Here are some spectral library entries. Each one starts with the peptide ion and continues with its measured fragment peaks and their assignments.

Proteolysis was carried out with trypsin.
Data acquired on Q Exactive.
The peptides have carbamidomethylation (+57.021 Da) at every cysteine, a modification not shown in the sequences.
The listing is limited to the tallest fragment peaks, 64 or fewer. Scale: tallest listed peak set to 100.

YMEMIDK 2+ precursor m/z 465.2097
136.076 (100%) imm. Y
219.113 (65%)
86.097 (35%) imm. L/I
267.116 (33%) a2
644.373 (30%)
261.091 (30%) internal-ME
262.140 (28%) y2
635.308 (23%) y5
545.306 (21%)
766.348 (20%) y6
757.457 (17%)
375.224 (17%) y3
392.131 (15%) internal-MEM
104.053 (14%) imm. M
147.113 (13%) y1
506.266 (13%) y4
145.098 (12%)
617.297 (12%) y5-H2O
173.093 (12%)
416.261 (11%)
129.102 (10%) y1-H2O
84.081 (8%) imm. K-NH3
233.096 (8%) internal-ME-CO
579.290 (7%)
130.087 (7%) y1-NH3
119.050 (6%)
244.129 (5%) y2-H2O
175.119 (5%)
710.331 (5%)
139.124 (5%)
303.178 (5%)
185.166 (4%)
72.082 (4%)
295.111 (4%) b2
424.155 (3%) b3
226.119 (3%)
91.055 (3%)
221.092 (3%)
286.177 (3%)
199.871 (3%)
174.091 (3%)
74.061 (3%)
217.138 (3%)
432.222 (2%)
245.114 (2%) y2-NH3
167.053 (2%)
185.092 (2%)
120.081 (2%)
360.159 (2%) internal-MID
229.119 (2%) internal-ID
247.109 (2%)
147.044 (2%)
356.165 (2%)
164.071 (2%)
213.160 (2%)
243.081 (2%) internal-ME-H2O
333.193 (2%)
84.045 (1%) imm. E-H2O
158.093 (1%)
102.055 (1%) imm. E
101.071 (1%)
148.076 (1%)
328.169 (1%)
241.155 (1%)
Assignment confidence: 99%

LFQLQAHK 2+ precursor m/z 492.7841
120.081 (100%) imm. F
233.164 (42%) a2
110.071 (33%) imm. H
441.710 (30%)
707.382 (29%) y6-NH3
284.171 (25%) y2
596.349 (23%) y5
136.075 (16%)
266.161 (15%) y2-H2O
101.067 (15%)
871.472 (14%) y7
355.208 (14%) y3
129.102 (13%) y1-H2O
209.103 (13%) internal-AH
147.112 (12%) y1
463.723 (12%)
276.133 (11%) internal-FQ
724.410 (10%) y6
130.086 (8%) y1-NH3
706.398 (8%)
156.076 (8%)
442.201 (7%)
261.159 (7%) b2
471.726 (7%)
165.102 (7%)
483.268 (7%) y4
579.288 (7%)
353.180 (6%)
389.216 (5%) b3
533.280 (5%)
465.258 (5%) y4-H2O
207.112 (5%)
466.240 (5%) y4-NH3
578.310 (5%)
217.137 (5%)
561.279 (4%)
462.720 (4%)
352.196 (4%)
197.128 (4%)
242.149 (4%) internal-QL
181.107 (4%) internal-AH-CO
725.396 (4%)
343.221 (4%)
350.656 (4%)
464.214 (3%)
370.207 (3%) internal-QLQ
418.722 (3%)
214.154 (3%) internal-QL-CO
219.112 (3%)
450.244 (3%) internal-LQAH
175.118 (3%)
320.133 (3%)
423.232 (3%)
239.113 (3%)
225.123 (3%)
751.375 (3%)
227.113 (3%)
337.160 (2%) internal-QAH
259.107 (2%)
337.197 (2%) y3-H2O
246.155 (2%)
722.415 (2%)
532.300 (2%)
433.195 (2%)
Assignment confidence: 99%